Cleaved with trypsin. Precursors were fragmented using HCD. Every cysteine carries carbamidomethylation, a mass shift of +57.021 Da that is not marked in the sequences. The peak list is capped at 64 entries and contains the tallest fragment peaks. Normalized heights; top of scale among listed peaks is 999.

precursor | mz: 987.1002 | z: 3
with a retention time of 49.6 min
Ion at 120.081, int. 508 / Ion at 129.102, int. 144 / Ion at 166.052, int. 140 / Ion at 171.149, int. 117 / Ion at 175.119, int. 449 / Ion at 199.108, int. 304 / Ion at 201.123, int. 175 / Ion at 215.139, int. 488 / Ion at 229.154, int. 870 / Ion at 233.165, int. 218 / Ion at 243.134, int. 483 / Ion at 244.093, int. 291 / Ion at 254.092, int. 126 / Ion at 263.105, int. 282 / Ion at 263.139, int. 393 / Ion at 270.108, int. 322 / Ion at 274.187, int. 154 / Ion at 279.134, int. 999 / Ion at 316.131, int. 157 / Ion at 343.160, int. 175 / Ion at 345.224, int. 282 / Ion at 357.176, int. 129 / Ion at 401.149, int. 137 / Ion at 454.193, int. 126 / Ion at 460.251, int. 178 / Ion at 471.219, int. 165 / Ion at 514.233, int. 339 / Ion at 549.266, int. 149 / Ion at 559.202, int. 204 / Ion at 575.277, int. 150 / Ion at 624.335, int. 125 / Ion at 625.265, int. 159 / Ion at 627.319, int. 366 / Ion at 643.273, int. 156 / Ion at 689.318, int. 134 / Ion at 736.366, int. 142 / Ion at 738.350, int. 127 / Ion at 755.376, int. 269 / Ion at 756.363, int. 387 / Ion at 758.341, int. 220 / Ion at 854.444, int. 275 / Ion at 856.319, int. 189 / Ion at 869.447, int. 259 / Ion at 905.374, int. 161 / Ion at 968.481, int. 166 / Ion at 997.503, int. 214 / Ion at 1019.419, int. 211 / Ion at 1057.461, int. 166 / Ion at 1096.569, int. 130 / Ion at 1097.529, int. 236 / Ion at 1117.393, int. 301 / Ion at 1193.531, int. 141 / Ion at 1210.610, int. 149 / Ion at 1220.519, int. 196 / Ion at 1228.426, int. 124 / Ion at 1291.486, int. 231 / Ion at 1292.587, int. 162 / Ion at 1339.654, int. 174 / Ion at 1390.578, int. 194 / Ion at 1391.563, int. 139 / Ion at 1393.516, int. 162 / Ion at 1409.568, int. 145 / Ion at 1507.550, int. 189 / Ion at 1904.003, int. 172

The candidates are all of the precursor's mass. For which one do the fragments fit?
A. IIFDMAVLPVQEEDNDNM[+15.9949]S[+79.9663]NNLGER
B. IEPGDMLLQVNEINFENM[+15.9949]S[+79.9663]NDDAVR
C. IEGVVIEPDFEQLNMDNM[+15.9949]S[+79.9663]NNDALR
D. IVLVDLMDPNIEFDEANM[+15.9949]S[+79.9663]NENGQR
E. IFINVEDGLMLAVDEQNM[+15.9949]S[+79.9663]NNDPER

The answer is B, IEPGDMLLQVNEINFENM[+15.9949]S[+79.9663]NDDAVR. How many b and y ions match? 1 for A, 19 for B, 2 for C, 1 for D and 1 for E.

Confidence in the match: very strong, 99%
Peak identities: immonium F (120.081); y1+ (175.119); a2+ (215.139); b2+ (243.134); int. NE (244.093); int. PGD (270.108); y2+ (274.187); y5-H2O++ (279.134); int. VNE (343.160); y3+ (345.224); int. NEI (357.176); int. PGDM (401.149); y4+ (460.251); int. QVNE (471.219); int. PGDML (514.233); y9++ (559.202); y5+ (575.277); b6-H2O+ (625.265); int. PGDMLL (627.319); b6+ (643.273); y6+ (689.318); b7-H2O+ (738.350); b7+ (756.363); y7-H3PO4+ (758.341); y7+ (856.319); b8+ (869.447); y8-H3PO4+ (905.374); b9+ (997.503); y9-H3PO4+ (1019.419); b10+ (1096.569); y9+ (1117.393); b11+ (1210.610); y10-H2O+ (1228.426); b12+ (1339.654); y11+ (1393.516); y12-H3PO4+ (1409.568); y12+ (1507.550)